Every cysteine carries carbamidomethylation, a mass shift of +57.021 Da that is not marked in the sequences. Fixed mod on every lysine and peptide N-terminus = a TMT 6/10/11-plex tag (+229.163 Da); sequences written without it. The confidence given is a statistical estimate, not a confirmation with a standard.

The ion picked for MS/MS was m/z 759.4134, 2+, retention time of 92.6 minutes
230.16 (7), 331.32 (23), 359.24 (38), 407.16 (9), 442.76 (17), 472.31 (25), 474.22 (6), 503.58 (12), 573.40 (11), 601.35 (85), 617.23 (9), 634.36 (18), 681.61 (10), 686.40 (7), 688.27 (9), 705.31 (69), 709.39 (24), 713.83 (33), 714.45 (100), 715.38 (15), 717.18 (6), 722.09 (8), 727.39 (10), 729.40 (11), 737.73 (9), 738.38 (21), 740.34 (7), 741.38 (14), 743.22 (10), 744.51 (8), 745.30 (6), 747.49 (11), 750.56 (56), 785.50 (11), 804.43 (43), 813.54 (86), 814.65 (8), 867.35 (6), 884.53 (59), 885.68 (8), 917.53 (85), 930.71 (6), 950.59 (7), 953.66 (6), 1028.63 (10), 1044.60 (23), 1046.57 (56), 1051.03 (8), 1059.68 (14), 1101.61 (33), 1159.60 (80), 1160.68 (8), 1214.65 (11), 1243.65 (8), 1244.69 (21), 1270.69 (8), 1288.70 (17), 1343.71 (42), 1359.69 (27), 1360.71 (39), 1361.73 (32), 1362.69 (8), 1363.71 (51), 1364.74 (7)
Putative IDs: {"ELELVACGLER": 0.99}
Share of listed intensity explained: 67% | Bond coverage: 10 of 10 | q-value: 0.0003 | Protein match: Volume-regulated anion channel subunit LRRC8E (LRRC8E, Q6NSJ5) | Residues: 586-596 | Species: Homo sapiens | Precursor neutral mass: 1516.812 Da | Order taken from the database: none
Assigned peaks: {"474.22": "y4", "634.36": "y5 +C", "705.31": "y6 +A", "804.43": "y7 +V", "917.53": "y8 +L", "1046.57": "y9 +E", "1159.60": "y10 +L", "359.24": "b1 +E", "472.31": "b2 +L", "601.35": "b3 +E", "714.45": "b4 +L", "813.54": "b5 +V", "884.53": "b6 +A", "1044.60": "b7 +C", "1101.61": "b8 +G", "1214.65": "b9 +L", "1343.71": "b10 +E", "617.23": "y5-17", "688.27": "y6-17", "1028.63": "y9-18", "331.32": "a1", "573.40": "a3", "686.40": "a4", "785.50": "a5", "750.56": "p-18(2+)", "715.38": "b4 13C", "814.65": "b5 13C", "885.68": "b6 13C", "1160.68": "y10 13C"}

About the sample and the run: The specimen is from Homo sapiens. Experimental condition: fraction: 17. Cleavage enzyme: trypsin. Spectra from Orbitrap Fusion Lumos, fragmentation method CID. Low-resolution MS/MS; allow 0.5 m/z on fragment masses.